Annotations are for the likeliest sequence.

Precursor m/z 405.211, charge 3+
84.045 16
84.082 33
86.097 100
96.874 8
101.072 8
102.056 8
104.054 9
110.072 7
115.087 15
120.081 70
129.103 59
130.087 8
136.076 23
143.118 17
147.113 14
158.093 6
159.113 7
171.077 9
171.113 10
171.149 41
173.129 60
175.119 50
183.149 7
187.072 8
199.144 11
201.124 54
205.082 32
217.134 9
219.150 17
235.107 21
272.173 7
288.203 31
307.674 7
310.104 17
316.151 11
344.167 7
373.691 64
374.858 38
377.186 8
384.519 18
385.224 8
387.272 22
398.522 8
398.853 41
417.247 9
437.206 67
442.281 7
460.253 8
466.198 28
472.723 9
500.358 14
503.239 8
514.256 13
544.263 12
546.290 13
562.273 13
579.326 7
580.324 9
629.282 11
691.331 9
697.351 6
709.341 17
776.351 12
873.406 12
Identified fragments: 175.119 [y1 +R], 514.256 [y4 +HMA], 629.282 [y5 +D], 776.351 [y6 +F], 873.406 [y7 +P], 437.206 [y7 2+], 472.723 [y8 2+ +A], 199.144 [b2 +VV], 158.093 [y1-NH3], 171.149 [a2], 104.054 [immonium M], 110.072 [immonium H], 120.081 [immonium F]
Peptide candidates:
* VVAAPFDHMAR, probability 0.99
PTMs: none | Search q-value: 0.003 | Residues whose order the peaks leave open: H8-A10

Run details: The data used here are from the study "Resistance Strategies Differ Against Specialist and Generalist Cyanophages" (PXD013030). Experimental condition: organism: Synechococcus; treatment: cyanophage infection. The digestion used trypsin. Instrument: Q Exactive (fragmentation by HCD).